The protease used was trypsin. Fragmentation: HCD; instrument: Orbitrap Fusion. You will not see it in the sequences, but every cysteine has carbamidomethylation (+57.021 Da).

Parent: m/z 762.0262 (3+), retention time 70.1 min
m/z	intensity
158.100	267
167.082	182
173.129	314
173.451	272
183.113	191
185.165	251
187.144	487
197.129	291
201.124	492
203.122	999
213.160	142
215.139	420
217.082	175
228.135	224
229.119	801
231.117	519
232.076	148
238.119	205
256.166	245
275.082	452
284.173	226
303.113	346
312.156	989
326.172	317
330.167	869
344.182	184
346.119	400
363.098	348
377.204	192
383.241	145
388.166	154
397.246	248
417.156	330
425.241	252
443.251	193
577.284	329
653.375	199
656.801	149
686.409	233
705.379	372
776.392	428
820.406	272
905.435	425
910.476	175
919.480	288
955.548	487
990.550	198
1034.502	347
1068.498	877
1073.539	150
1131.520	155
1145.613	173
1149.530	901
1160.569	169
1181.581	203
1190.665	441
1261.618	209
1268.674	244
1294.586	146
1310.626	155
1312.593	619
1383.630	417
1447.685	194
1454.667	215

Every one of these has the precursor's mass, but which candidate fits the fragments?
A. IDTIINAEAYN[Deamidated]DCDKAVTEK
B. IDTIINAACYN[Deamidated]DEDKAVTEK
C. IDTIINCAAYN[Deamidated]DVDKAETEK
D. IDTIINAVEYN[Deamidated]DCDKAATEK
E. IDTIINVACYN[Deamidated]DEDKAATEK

C
Totals of matched b and y ions: 4 for A, 9 for B, 14 for C, 4 for D and 4 for E.

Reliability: high
Matched peaks: 201.124 -> a(2), 229.119 -> b(2), 303.113 -> CAA internal, 312.156 -> b(3)-H2O, 330.167 -> b(3), 346.119 -> NCA internal, 377.204 -> y(3), 388.166 -> INC internal, 417.156 -> NCAA internal, 425.241 -> b(4)-H2O, 443.251 -> b(4), 577.284 -> y(5), 656.801 -> y(11)++, 705.379 -> y(6), 820.406 -> y(7), 919.480 -> y(8), 1034.502 -> y(9), 1131.520 -> y(10)-H2O, 1149.530 -> y(10), 1294.586 -> y(11)-H2O, 1312.593 -> y(11), 1383.630 -> y(12), 1454.667 -> y(13)